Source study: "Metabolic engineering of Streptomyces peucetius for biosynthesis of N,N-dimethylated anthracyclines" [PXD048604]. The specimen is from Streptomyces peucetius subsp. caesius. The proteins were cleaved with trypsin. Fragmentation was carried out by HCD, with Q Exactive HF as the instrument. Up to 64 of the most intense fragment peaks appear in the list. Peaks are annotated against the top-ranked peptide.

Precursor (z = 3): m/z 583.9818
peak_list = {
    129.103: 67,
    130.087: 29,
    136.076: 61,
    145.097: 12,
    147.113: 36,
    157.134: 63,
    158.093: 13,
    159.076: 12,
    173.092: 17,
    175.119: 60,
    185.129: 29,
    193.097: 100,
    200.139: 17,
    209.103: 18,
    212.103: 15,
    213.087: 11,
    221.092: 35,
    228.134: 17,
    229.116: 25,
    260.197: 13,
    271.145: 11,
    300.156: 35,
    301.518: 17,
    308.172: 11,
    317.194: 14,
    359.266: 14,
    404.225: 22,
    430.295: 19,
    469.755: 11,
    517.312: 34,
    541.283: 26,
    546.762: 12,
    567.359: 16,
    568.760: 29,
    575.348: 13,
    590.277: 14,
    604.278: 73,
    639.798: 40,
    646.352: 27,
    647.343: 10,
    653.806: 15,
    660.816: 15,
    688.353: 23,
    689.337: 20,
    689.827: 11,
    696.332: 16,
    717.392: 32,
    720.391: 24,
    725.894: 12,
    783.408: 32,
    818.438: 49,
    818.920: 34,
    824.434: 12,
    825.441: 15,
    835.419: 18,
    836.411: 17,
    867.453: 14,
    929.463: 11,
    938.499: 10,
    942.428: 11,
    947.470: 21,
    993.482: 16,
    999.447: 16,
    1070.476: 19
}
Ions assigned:
* 129.10 = y1-H2O
* 130.09 = y1-NH3
* 147.11 = y1
* 157.13 = a2
* 185.13 = b2
* 260.20 = y2
* 300.16 = b3
* 308.17 = HAV internal
* 359.27 = y3
* 430.30 = y4
* 567.36 = y5
* 660.82 = b12 2+
* 696.33 = b13 2+
* 717.39 = y13-NH3 2+
* 725.89 = y13 2+
* 783.41 = y14 2+
* 818.92 = y15 2+
* 942.43 = b9
* 1070.48 = b10
Assignment: LADAQRDGDQIHAVIK
Chance of being right: 0.99
Mods: none | Molecular formula: C74H124N24O25 | Explained intensity: 32% | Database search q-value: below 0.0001 | Neutral mass: 1748.924 Da
Another precursor seems to contribute: GYETAESLAAR (2+), giving y1 175.12, b2 221.09, y3 317.19, y5 517.31, y6 646.35, y8 818.44